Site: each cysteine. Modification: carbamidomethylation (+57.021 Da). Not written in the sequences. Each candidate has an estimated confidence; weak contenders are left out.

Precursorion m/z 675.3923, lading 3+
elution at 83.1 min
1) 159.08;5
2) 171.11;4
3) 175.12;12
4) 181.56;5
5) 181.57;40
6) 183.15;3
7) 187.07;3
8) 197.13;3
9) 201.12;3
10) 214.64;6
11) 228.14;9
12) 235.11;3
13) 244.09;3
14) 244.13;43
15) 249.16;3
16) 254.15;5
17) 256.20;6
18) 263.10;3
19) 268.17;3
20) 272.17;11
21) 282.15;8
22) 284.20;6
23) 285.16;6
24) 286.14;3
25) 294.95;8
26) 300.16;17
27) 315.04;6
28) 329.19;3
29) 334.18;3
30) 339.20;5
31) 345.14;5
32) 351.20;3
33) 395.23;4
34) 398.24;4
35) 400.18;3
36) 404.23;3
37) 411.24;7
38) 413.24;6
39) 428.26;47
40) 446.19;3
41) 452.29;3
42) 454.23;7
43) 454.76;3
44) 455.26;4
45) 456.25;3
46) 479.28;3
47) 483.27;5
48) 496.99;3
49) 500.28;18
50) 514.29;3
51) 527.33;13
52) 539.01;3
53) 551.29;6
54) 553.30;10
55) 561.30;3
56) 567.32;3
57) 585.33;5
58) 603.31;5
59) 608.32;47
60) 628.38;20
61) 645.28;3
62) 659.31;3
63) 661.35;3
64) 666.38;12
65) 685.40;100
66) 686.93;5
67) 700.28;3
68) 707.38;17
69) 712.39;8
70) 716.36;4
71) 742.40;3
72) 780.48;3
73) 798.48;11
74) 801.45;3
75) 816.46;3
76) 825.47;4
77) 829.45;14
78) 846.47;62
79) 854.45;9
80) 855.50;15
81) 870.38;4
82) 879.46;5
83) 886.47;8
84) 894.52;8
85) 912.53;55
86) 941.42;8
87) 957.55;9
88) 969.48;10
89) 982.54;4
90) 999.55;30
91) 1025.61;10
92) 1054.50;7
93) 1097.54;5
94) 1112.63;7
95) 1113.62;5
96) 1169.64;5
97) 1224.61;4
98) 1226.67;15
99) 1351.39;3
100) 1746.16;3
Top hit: LPLQDVYK[Acetyl]IGGIGTVPVGR
How sure: near certain, 98%
Molecular formula: C93H154N24O26; Explained intensity: 51%; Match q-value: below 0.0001; From protein: Elongation factor 1-alpha (TEF1, P02994); Residues: 246-264; Taxon: Saccharomyces cerevisiae; Observed mass: 2023.155 Da
Ion assignments: 159.08 int(GT); 171.11 int(IG); 175.12 y1; 183.15 a2; 197.13 int(VP); 201.12 int(TV); 214.64 y4 2+; 228.14 int(IGG); 244.09 int(QD); 254.15 int(PVG); 256.20 int(K[Acetyl]I-CO); 284.20 int(K[Acetyl]I); 285.16 int(GGIG); 334.18 int(YK[Acetyl]); 339.20 int(PLQ); 398.24 int(K[Acetyl]IGG); 411.24 y4-NH3; 428.26 y4; 452.29 b4; 454.23 int(PLQD); 456.25 int(LQDV); 500.28 b8 2+; 527.33 y5; 553.30 int(PLQDV); 567.32 b5; 585.33 b10 2+; 628.38 y6; 666.38 b6; 685.40 y7; 716.36 int(PLQDVY); 780.48 y8-H2O; 798.48 y8; 801.45 a7; 829.45 b7; 855.50 y9; 894.52 y10-H2O; 912.53 y10; 999.55 b8; 1025.61 y11; 1112.63 b9; 1226.67 b11

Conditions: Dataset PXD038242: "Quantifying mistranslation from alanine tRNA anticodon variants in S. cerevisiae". The sample is from Saccharomyces cerevisiae. Conditions of this sample: material: cells; medium: medium lacking leucine and uracil. Protease used: trypsin. Peptides were fragmented with HCD and the spectra were recorded on Orbitrap Eclipse.